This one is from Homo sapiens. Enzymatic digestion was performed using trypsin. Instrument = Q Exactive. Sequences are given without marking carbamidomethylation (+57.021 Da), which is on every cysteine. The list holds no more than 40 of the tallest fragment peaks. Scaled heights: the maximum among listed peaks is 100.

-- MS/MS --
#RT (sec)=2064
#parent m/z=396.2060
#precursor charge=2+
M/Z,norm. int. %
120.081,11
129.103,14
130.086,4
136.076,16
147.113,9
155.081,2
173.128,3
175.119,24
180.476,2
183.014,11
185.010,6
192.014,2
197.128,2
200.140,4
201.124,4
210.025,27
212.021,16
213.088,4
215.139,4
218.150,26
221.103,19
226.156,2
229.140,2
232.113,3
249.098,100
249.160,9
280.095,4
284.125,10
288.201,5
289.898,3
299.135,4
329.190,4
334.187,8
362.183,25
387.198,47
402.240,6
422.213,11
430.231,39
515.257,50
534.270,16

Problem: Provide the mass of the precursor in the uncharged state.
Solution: The m/z less the proton mass (1.00728), all multiplied by 2, is 790.397 Da.

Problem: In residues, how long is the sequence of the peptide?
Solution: 7 residues in total.

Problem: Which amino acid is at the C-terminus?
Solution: K = lysine.

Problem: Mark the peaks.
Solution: y1 147.113, y2 218.150, y4 430.231, b2 249.098, b3 362.183, y1-H2O 129.103, y1-NH3 130.086, y2-H2O 200.140, y2-NH3 201.124, a2 221.103, a3 334.187, parent-H2O++ 387.198, int. PD 213.088, int. PDA 284.125

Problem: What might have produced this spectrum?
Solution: [Gln->pyro-Glu]-QHIPDAK (probable)

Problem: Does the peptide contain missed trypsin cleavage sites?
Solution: Missed sites: 0.

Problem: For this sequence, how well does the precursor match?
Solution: Calculation gives m/z 396.2060, hence an error of +0.1 ppm.